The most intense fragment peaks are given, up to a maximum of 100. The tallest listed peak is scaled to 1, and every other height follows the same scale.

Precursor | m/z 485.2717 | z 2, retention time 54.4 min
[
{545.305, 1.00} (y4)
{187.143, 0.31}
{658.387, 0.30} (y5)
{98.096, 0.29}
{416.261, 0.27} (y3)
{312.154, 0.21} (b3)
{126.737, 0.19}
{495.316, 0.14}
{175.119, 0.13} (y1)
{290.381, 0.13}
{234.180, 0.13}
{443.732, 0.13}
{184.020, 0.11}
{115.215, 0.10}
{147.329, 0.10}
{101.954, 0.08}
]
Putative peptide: (pyro)-QVTLEQLR (firm)
Mods: cyclisation to pyroglutamate on the N-terminus
Chemical formula: C42H72N12O14
Monoisotopic mass: 968.5291 Da
Precursor error: -0.3 ppm
Explained intensity: 53%
Bond coverage: 4 of 7
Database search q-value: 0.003
Residues whose order the peaks leave open: Q1-T3, Q6-L7

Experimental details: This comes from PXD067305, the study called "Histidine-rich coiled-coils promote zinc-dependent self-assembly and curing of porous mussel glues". Sample source (organism): Mytilus edulis. Cleaved with trypsin. Analysis was carried out on Orbitrap Fusion.